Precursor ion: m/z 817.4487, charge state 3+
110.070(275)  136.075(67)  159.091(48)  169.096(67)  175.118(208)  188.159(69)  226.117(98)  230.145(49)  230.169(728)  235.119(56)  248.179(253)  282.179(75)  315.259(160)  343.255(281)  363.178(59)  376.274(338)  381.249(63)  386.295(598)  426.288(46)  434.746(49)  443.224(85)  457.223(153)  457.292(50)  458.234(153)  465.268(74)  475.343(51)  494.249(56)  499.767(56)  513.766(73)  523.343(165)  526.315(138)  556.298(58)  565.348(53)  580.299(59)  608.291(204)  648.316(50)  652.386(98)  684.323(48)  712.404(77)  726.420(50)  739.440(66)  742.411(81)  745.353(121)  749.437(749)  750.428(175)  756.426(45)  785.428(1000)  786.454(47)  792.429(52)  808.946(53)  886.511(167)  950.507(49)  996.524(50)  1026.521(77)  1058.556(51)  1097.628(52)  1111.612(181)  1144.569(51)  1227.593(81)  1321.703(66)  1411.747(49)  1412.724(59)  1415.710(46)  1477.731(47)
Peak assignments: {"y1 +K(tmt)": 376.27, "y2 +F": 523.34, "y3 +E": 652.39, "y4 +P": 749.44, "y5 +H": 886.51, "y7 +PQ": 1111.61, "b1 +(tmt)-L": 343.26, "b2 +C(triox)": 494.25, "b3 +N": 608.29, "b4 +H": 745.35, "b6²⁺ +PA": 457.22, "b7 +L": 1026.52, "b7²⁺": 513.77, "y5-H2O²⁺": 434.75, "b10-H2O": 1321.70, "a1": 315.26, "a3": 580.30, "int(PAL)": 282.18, "int(PQH)": 363.18, "int(PALV)": 381.25, "imm H": 110.07, "cleaved tag": 230.17}
Best match: (tmt)-LC(triox)NHPALVLTPQHPEFK(tmt)
Match confidence: fairly confident, 90%
Modified residues: a TMT 6/10/11-plex tag on the N-terminus, trioxidation on C2 and a TMT 6/10/11-plex tag on K17
Monoisotopic mass: 2449.3193 Da
Mass error: +2.0 ppm
Cleavages seen: 12 of 16
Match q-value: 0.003
Neutral mass: 2449.324 Da
Order not shown by the fragments: P5-A6, V8-T10, P11-Q12

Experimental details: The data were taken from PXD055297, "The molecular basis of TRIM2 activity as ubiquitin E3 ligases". Organisms in this study: Homo sapiens and Mus musculus. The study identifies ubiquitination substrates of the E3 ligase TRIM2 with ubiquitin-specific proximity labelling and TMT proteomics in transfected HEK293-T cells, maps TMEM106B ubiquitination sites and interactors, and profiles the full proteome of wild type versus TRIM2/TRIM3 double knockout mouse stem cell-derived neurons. Conditions of this sample: method: TMT isobaric labelling, high pH reversed-phase fractionation, nanoLC-MS/MS DDA; fraction: fraction 3. The sample was digested using trypsin. Peptides were fragmented with HCD.